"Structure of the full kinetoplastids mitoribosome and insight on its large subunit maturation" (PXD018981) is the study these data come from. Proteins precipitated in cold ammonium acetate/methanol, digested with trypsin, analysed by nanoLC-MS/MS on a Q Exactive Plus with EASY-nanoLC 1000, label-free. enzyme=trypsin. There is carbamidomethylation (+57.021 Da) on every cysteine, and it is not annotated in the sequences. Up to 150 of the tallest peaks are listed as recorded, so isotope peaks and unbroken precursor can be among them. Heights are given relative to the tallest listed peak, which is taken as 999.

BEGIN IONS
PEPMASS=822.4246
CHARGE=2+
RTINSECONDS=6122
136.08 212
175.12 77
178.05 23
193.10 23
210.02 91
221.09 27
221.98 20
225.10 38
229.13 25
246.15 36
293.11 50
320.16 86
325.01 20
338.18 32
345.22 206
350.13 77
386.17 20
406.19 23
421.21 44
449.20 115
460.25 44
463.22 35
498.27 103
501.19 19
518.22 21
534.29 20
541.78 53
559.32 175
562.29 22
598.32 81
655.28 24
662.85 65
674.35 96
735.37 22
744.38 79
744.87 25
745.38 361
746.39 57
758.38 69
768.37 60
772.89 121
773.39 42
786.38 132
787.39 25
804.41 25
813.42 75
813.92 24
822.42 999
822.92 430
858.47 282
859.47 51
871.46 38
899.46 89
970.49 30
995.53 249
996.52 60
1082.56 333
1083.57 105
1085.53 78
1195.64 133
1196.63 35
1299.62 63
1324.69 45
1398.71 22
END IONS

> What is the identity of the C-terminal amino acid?
R = arginine.

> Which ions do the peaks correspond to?
175.12 = y1; 246.15 = y2; 345.22 = y3; 460.25 = y4; 559.32 = y5; 674.35 = y6; 745.38 = y7; 858.47 = y8; 995.53 = y9; 498.27 = y9²⁺; 1082.56 = y10; 541.78 = y10²⁺; 1195.64 = y11; 598.32 = y11²⁺; 1324.69 = y12; 662.85 = y12²⁺; 744.38 = y13²⁺; 772.89 = y14²⁺; 320.16 = b3; 449.20 = b4; 562.29 = b5; 786.38 = b7; 899.46 = b8; 970.49 = b9; 1085.53 = b10; 1299.62 = b12; 735.37 = b14²⁺; 229.13 = y2-NH3; 768.37 = b7-H2O; 421.21 = a4; 534.29 = a5; 758.38 = a7; 871.46 = a8; 813.42 = parent-H2O²⁺; 822.42 = parent²⁺; 193.10 = internal GY-CO; 221.09 = internal GY; 225.10 = internal SH; 293.11 = internal YE; 338.18 = internal LSH; 350.13 = internal GYE; 406.19 = internal YEL; 463.22 = internal GYEL; 136.08 = immonium Y; 744.87 = y13²⁺ iso1; 746.39 = y7 iso1; 773.39 = y14²⁺ iso1; 787.39 = b7 iso1; 813.92 = parent-H2O²⁺ iso1; 822.92 = parent²⁺ iso1; 859.47 = y8 iso1; 996.52 = y9 iso1; 1083.57 = y10 iso1

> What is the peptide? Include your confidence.
VGYELSHIADVDVAR - 0.99

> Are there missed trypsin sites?
No, none.

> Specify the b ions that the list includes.
b3, b4, b5, b7, b8, b9, b10, b12 and b14.

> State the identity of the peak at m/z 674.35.
The signal at m/z 674.35 corresponds to y6, namely the last 6 residues (DVDVAR), charge 1+.